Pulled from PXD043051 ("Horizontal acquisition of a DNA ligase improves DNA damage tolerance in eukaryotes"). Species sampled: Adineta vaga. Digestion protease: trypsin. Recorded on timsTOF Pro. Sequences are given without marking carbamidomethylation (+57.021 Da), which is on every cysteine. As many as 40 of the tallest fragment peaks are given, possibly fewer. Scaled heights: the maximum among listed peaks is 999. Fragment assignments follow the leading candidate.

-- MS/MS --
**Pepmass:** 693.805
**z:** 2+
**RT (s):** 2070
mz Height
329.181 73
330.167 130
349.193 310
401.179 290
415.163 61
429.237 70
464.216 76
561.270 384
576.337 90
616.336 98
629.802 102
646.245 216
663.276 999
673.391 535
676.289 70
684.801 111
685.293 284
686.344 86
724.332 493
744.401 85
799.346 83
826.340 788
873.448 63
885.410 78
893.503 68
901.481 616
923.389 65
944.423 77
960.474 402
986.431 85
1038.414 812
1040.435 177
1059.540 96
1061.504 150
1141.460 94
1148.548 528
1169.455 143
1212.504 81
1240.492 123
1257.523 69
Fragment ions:
b5 663.276
b8 1038.414
b6 826.340
y6 724.332
y5 561.270
y3 349.193
b3 401.179
precursor-NH3++ 685.293
b5-NH3 646.245
b9 1169.455
b10 1240.492
precursor-H2O++ 684.801
a9 1141.460
y8 986.431
a10 1212.504
y4 464.216
b7 923.389
int(PDMA) 415.163
Putative IDs:
1. REDFDYPDMAK 0.99
PTMs: none | Theoretical neutral mass: 1385.5922 Da | Share of listed intensity explained: 59% | Precursor neutral mass: 1385.595 Da